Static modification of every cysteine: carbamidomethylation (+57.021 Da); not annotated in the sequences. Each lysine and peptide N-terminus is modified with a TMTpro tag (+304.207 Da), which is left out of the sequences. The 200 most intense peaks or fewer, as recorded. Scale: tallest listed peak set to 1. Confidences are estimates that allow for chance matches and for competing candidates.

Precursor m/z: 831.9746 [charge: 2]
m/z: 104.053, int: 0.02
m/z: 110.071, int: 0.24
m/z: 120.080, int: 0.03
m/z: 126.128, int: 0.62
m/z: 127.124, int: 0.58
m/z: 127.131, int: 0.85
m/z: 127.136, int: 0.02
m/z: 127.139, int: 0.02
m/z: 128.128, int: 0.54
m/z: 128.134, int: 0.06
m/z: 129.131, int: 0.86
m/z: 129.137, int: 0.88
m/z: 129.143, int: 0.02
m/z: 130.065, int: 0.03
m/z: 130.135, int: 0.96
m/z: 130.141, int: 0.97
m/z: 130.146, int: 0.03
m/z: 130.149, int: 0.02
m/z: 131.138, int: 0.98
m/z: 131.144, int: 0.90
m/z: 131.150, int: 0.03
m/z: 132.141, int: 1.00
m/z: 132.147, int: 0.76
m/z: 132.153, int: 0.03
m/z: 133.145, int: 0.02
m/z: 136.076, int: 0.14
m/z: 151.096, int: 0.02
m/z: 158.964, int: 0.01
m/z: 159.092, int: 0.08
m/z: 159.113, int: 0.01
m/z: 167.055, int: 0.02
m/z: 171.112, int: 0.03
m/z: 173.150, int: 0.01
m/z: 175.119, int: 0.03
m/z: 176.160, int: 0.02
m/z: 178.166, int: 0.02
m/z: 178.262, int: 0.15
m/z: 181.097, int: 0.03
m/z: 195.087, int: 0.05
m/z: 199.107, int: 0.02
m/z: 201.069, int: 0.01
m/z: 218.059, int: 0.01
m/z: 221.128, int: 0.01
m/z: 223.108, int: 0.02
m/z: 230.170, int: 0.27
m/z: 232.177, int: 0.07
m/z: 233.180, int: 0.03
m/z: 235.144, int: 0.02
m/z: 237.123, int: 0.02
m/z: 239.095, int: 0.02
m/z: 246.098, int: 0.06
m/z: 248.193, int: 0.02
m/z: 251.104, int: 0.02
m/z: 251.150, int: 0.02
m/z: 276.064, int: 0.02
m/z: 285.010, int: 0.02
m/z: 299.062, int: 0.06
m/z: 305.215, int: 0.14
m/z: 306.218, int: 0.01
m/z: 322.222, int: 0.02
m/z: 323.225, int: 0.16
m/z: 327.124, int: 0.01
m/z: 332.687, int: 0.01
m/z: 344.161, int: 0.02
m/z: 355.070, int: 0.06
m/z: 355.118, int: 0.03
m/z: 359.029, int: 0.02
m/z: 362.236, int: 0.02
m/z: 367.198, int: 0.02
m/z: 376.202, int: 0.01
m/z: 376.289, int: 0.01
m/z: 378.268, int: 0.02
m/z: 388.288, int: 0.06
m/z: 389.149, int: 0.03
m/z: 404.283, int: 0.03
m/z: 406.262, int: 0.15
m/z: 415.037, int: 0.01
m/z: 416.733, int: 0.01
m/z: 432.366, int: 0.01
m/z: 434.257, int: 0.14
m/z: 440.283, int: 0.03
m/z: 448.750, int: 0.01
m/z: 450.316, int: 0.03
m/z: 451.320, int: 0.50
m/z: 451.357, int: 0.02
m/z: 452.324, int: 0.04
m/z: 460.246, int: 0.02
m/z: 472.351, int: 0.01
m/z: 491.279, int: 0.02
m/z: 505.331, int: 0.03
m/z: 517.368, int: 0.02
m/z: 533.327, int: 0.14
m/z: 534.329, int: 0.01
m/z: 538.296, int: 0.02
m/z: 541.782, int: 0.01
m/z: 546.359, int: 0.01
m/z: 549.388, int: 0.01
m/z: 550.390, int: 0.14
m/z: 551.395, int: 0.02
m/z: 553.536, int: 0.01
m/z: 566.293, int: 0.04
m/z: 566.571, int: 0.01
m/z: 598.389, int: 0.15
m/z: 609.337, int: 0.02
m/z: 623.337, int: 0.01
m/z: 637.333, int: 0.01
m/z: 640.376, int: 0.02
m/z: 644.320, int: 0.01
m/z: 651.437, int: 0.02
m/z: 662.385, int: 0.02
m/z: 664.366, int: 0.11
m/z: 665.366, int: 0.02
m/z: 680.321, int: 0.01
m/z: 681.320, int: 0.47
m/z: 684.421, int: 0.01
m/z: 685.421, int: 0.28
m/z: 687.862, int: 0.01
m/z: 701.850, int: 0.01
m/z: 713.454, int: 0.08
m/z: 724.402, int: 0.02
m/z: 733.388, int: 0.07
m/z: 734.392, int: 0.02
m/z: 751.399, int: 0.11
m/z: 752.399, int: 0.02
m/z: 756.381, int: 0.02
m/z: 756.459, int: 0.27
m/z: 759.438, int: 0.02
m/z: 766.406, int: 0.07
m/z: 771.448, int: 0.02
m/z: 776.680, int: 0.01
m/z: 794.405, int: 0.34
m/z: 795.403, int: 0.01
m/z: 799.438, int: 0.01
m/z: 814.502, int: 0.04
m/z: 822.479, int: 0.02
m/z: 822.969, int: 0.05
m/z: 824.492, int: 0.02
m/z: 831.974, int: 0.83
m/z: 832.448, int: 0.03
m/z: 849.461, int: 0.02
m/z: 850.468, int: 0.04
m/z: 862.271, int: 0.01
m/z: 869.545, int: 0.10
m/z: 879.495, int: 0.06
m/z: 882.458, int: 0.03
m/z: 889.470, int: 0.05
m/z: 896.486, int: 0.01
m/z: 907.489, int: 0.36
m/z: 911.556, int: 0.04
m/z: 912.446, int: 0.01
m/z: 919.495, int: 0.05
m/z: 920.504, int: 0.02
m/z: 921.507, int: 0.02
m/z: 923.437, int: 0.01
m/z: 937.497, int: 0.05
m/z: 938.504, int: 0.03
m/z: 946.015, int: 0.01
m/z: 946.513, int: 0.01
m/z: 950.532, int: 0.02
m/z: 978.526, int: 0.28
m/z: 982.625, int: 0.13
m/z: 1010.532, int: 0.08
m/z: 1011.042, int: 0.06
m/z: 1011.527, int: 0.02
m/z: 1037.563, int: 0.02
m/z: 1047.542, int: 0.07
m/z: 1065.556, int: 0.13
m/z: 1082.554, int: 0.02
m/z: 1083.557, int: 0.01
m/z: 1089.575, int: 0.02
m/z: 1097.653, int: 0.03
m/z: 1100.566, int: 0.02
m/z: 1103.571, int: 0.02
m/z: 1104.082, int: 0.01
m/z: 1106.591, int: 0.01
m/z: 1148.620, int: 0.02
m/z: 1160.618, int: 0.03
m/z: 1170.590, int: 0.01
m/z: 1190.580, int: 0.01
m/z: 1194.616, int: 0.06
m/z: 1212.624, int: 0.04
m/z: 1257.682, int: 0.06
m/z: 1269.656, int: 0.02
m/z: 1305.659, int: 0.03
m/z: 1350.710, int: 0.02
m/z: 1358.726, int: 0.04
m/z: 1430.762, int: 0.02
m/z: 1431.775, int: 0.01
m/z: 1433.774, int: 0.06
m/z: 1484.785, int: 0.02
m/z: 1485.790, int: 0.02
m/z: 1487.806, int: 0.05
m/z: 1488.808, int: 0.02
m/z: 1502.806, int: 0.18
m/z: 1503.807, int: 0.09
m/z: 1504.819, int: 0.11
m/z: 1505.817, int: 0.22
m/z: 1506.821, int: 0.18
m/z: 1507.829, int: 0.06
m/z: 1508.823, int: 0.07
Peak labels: F immonium = 120.080, reporter = 126.128, reporter = 127.124, reporter = 127.131, reporter = 127.136, reporter = 127.139, reporter = 128.128, reporter = 128.134, reporter = 129.131, reporter = 129.137, reporter = 129.143, reporter = 130.135, reporter = 130.141, reporter = 130.146, reporter = 131.138, reporter = 131.144, reporter = 131.150, reporter = 132.141, reporter = 132.147, reporter = 132.153, reporter = 133.145, int. CD = 276.064, intact tag = 305.215, intact tag isotope = 306.218, a1 = 378.268, int. CDL = 389.149, b1 = 406.262, y1 = 451.320, y1 isotope = 452.324, a2 = 538.296, b2 = 566.293, y2 = 598.389, b3 = 681.320, y3 = 685.421, y4 = 756.459, a4 = 766.406, b4 = 794.405, b4 isotope = 795.403, prec-H2O^2+ = 822.969, prec^2+ = 831.974, y5 = 869.545, a5 = 879.495, b5-H2O = 889.470, b5 = 907.489, a6 = 950.532, b6 = 978.526, y6 = 982.625, a7 = 1037.563, b7-H2O = 1047.542, b7 = 1065.556, y7 = 1097.653, b8-H2O = 1194.616, b8 = 1212.624, y8 = 1257.682
First choice: TCDLLASFK
Posterior probability: 0.99
Modified residues: only the fixed ones
Chemical formula: C62[13C]14H125N13[15N]4O21S
Monoisotopic mass: 1661.9308 Da
Mass error: +2.3 ppm
Explained intensity: 73%
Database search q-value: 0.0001
Observed mass: 1661.935 Da
Residues the ladder does not order: none

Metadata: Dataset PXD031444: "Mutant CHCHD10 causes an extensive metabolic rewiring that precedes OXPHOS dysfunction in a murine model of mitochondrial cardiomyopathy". organism=Mus musculus. Sample details: material: heart. Peptides were produced with trypsin as the protease. MS/MS on Orbitrap Fusion Lumos, fragmentation by HCD.